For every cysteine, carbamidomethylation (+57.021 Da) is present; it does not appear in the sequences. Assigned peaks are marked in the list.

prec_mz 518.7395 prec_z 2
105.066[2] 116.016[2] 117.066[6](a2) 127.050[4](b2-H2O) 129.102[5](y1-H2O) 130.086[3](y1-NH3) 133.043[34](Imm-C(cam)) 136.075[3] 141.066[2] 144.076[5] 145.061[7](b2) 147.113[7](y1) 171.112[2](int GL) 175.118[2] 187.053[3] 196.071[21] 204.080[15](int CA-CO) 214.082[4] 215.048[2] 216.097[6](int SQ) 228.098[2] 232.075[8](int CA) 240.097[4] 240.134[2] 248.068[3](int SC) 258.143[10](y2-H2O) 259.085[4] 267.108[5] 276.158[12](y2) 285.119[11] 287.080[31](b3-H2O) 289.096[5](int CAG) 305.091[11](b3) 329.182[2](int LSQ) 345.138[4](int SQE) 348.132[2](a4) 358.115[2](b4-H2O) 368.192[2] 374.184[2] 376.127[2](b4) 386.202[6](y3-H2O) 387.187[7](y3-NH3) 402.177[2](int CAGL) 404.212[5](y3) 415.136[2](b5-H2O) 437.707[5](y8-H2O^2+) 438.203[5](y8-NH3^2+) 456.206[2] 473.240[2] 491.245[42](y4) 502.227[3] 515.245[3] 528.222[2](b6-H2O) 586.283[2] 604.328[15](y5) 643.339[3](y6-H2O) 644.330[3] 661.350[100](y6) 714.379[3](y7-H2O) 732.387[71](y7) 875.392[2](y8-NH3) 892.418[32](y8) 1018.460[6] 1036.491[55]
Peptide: GSCAGLSQEK
Certainty: confident
Modifications: only the fixed ones; Chemical formula: C40H69N13O17S; Calculated mass: 1035.4655 Da; Error: -1.0 ppm; Backbone bonds with an ion: 8 of 9; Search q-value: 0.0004; Measured neutral mass: 1035.464 Da

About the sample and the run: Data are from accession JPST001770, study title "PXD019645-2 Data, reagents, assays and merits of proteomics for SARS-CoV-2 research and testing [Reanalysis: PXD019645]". Cell line proteomes, deep-scale with peptide fractionation; LC-MS/MS on an Orbitrap Fusion Lumos; reanalysed with MaxQuant. Digestion of the proteins employed trypsin. Data were collected on Orbitrap Fusion Lumos.